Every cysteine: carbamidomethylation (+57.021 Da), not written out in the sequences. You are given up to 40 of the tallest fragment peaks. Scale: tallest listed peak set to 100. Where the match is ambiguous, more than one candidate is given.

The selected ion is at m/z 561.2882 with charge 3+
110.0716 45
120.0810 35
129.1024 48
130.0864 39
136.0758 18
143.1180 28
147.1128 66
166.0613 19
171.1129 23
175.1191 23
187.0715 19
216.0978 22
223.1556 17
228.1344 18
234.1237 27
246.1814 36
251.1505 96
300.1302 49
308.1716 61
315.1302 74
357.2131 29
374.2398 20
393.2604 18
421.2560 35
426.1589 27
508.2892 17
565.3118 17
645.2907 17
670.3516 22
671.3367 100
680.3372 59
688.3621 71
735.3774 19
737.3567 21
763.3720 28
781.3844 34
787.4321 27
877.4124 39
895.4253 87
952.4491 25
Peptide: LHGISGDTNVQGEQVK
Est. probability: 99%
Not ruled out: none found
Modifications: none
Precursor error: -0.2 ppm
Cleavages seen: 12 of 15
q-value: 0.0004
Observed mass: 1680.843 Da
Order not fixed by the main ion series: L1-H2, Q11-E13
Fragment assignments: {"imm(H)": 110.0716, "y1-H2O": 129.1024, "y1-NH3": 130.0864, "int(GI-CO)": 143.1180, "y1": 147.1128, "int(GI)": 171.1129, "int(GE)": 187.0715, "int(TN)": 216.0978, "a2": 223.1556, "int(VQ)": 228.1344, "y2": 246.1814, "b2": 251.1505, "b3": 308.1716, "int(QGE)": 315.1302, "y3-NH3": 357.2131, "y3": 374.2398, "a4": 393.2604, "b4": 421.2560, "b5": 508.2892, "b6": 565.3118, "y6-H2O": 670.3516, "y6-NH3": 671.3367, "b7": 680.3372, "y6": 688.3621, "b8-H2O": 763.3720, "b8": 781.3844, "y7": 787.4321, "b9-H2O": 877.4124, "b9": 895.4253}

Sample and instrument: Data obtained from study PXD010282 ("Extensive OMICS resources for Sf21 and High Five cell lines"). The study's record names Spodoptera frugiperda and Trichoplusia ni. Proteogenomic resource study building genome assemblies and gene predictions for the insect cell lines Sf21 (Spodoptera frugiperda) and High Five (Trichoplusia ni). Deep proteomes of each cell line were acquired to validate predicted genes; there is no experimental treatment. enzyme=trypsin. Where isotope peaks gave a fragment's charge, it was converted to its singly charged m/z.